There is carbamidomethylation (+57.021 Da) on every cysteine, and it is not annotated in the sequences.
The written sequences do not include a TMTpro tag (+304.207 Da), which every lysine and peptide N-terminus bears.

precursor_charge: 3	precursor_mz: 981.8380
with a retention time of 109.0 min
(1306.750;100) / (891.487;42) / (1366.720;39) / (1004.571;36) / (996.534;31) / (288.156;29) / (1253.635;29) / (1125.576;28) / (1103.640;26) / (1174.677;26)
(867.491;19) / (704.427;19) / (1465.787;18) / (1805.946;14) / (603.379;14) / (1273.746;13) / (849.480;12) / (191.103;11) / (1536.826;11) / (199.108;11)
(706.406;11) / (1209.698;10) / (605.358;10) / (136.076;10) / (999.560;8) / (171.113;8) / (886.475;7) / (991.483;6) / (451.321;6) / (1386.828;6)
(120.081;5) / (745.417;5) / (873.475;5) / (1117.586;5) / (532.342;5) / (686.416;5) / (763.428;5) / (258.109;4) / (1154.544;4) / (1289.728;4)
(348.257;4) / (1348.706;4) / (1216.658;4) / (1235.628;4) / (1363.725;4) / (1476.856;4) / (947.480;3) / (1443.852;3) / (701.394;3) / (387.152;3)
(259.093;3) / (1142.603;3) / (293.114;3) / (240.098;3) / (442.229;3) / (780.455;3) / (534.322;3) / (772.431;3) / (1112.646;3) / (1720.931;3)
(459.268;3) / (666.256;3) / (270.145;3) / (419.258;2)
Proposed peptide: NIATYEEQLVALFGTNMDIVEPTA (prob. 0.99)
PTMs: only the fixed ones
Monoisotopic mass: 2942.4908 Da
Precursor mass error: +0.5 ppm
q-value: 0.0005
Protein: cAMP-dependent protein kinase type II-beta regulatory subunit (Prkar2b, P12369)
Protein positions: 393-416
Neutral mass: 2942.492 Da
Peak annotations: imm(F) at 120.081; imm(Y) at 136.076; internal VA at 171.113; y2+ at 191.103; internal PT at 199.108; internal EQ-H2O at 240.098; internal EQ at 258.109; internal EE at 259.093; y3-H2O+ at 270.145; y3+ at 288.156; internal YE at 293.114; internal EEQ at 387.152; b1+ at 419.258; b2+ at 532.342; b3+ at 603.379; b4-H2O+ at 686.416; b4+ at 704.427; b5-H2O+ at 849.480; b5+ at 867.491; b6+ at 996.534; b7+ at 1125.576; b8-H2O+ at 1235.628; b8+ at 1253.635; b9-H2O+ at 1348.706; b9+ at 1366.720; b10+ at 1465.787; b11+ at 1536.826

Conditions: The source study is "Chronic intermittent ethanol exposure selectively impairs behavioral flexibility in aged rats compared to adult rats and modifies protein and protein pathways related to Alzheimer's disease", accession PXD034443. The sample was sourced from Rattus norvegicus. The sample: material: hippocampus; time: young adult (8 weeks old at start); tmt mix: ethanol gavage and water gavage rats; fraction: 2. Proteolysis: trypsin. Instrument: Q Exactive HF.